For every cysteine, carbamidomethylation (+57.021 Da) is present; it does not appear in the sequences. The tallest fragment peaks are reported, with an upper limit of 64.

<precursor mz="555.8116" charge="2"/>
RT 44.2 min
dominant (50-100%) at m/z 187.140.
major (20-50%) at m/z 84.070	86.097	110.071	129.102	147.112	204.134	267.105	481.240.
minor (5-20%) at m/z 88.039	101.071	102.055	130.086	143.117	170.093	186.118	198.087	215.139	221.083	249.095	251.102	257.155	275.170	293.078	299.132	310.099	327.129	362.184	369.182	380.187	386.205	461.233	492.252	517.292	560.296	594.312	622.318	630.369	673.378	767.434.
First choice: TIEHIIEQK [99%]
Modified residues: none
Precursor mass error: +0.5 ppm
Intensity explained: 35%
Bonds covered: 6 of 8
Protein: ATP-dependent Clp protease ATP-binding subunit ClpE (clpE, P35594)
Protein positions: 417-425
Organism: Streptococcus pneumoniae
Marked peaks:
ion	m/z
y1	147.112
y2	275.170
y4	517.292
y6	767.434
b2	215.139
b4	481.240
y1-18	129.102
y1-17	130.086
y3-18	386.205
imm L/I	86.097
imm Q	101.071
imm E	102.055
imm H	110.071

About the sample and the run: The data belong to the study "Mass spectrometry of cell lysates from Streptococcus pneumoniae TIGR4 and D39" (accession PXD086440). Species in the dataset: Streptococcus pneumoniae TIGR4 and Streptococcus pneumoniae D39. Experimental condition: strain: D39; genotype: wild type; material: cell lysate; extract: size-exclusion fractions 4-5, >10 kDa, SDS-PAGE band. The digestion used trypsin. Mass spectrometer used: Q Exactive HF.